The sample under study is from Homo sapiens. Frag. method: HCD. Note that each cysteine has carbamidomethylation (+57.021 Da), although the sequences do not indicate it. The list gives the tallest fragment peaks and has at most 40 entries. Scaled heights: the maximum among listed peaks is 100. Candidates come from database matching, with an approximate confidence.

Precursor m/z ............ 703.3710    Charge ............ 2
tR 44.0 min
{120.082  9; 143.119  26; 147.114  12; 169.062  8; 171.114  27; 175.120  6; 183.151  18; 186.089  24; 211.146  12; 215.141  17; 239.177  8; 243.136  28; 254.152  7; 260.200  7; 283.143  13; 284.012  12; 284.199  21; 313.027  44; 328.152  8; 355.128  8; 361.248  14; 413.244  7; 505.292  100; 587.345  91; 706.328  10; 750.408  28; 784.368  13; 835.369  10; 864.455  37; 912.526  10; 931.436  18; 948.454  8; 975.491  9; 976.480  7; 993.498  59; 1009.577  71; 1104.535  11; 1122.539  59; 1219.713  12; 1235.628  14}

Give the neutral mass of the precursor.
1404.727 Da, calculated as (m/z − 1.00728) × 2.

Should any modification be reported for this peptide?
No modification to report.

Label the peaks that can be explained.
143.119 -> a2; 147.114 -> y1; 171.114 -> b2; 215.141 -> int TL; 243.136 -> int LE; 260.200 -> y2; 284.199 -> b3; 328.152 -> int PET; 361.248 -> y3; 413.244 -> b4; 587.345 -> y5; 750.408 -> y6; 864.455 -> y7; 975.491 -> y8-H2O; 976.480 -> y8-NH3; 993.498 -> y8; 1104.535 -> y9-H2O; 1122.539 -> y9; 1235.628 -> y10

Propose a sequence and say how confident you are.
GLLEENYPETLK [99%]

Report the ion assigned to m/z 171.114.
m/z 171.114 is identified as b2, representing the first 2 residues (GL), charge 1+.

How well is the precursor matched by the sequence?
The calculated m/z is 703.3641, so the error is +9.8 ppm.

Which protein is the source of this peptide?
SEC14-like protein 3 (SEC14L3, Q9UDX4), residues 176 to 187.